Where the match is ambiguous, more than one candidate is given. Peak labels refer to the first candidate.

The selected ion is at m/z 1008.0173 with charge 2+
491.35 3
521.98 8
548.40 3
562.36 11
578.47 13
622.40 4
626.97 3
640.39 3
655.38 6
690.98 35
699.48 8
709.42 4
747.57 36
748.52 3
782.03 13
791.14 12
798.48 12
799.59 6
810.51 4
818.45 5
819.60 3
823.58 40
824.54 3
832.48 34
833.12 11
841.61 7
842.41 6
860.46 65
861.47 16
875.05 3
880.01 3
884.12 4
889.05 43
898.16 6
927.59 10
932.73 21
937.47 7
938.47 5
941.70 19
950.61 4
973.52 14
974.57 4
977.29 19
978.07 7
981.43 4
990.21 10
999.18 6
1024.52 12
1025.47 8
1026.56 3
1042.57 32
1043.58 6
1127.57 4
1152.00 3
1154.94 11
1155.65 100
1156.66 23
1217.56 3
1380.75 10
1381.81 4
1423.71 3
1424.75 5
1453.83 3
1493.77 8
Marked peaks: b3 562.36, b8++ 578.47, b11++ 690.98, b4 699.48, b12++ 747.57, b13++ 791.14, b5 798.48, b5 M+1 799.59, y9 860.46, y9 M+1 861.47, b6 927.59, b16-H2O++ 932.73, b16++ 941.70, y10 973.52, y10 M+1 974.57, parent-H2O++ 999.18, b7-H2O 1024.52, b7-H2O M+1 1025.47, b7 1042.57, b7 M+1 1043.58, b8 1155.65, b8 M+1 1156.66, y12 1217.56, b11 1380.75, b11 M+1 1381.81, y14 1453.83, b12 1493.77
Candidate sequences:
#1 (+304.21)-AADHVEDLPGALSTLSD (confidence 99%)
Theoretical neutral mass: 2014.0180 Da
Precursor error: +1.0 ppm
Bond coverage: 10 of 16
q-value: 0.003
Termini: one end was not made by the enzyme

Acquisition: The sample analysed here came from Rattus norvegicus. Sample details: material: neurointermediate lobe of pituitary; strain: Sprague Dawley; fraction: 12. Peptides were produced with trypsin as the protease. The peptide ions were fragmented by CID; the mass spectrometer was Orbitrap Fusion Lumos. Expect fragment mass errors of up to 0.5 m/z.